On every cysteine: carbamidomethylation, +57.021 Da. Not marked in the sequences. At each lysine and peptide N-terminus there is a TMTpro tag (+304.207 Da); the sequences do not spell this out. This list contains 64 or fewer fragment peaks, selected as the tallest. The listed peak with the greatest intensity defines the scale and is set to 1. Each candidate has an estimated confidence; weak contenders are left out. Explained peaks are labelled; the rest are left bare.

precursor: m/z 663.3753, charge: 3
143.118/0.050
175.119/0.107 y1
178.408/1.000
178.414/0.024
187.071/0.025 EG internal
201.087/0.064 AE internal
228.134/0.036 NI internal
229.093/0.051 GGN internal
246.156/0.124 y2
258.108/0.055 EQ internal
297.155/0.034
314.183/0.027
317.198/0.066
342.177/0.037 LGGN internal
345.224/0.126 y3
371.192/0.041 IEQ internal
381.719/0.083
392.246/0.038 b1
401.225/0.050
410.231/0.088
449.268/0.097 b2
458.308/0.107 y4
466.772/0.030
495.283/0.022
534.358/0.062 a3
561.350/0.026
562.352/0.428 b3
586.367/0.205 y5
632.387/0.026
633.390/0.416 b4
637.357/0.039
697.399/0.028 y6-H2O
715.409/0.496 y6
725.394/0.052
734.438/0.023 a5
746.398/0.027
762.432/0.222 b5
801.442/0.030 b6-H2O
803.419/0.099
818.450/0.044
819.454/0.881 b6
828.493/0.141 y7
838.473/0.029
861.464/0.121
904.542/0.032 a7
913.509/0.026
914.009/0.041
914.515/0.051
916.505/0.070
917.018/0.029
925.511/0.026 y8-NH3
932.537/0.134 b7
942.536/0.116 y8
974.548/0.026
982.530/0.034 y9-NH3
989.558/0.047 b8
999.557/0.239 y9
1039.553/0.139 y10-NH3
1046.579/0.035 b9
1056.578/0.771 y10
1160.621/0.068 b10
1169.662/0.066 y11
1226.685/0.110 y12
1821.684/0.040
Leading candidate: SGLAEGLGGNIEQLVAR
Estimated confidence: firm
Mods: only the fixed ones; Bond coverage: 16 of 16; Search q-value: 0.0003; From protein: Transportin-1 (TNPO1, Q92973); Species: Homo sapiens; Order not shown by the fragments: none

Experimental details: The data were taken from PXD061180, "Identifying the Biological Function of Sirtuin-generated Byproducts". Sample source (organism): Homo sapiens. The sample: strain: HCT116; material: cell lysate; extract: soluble fraction after 48-58 °C heat gradient; multiplexed treatments: water control, O-acetyl-ADP-ribose, ADP-ribose, nicotinamide, NAD, AMP (1 mM each). The peptides come from proteins digested with trypsin. For these measurements the instrument was Orbitrap Fusion Lumos and fragmentation was done by HCD.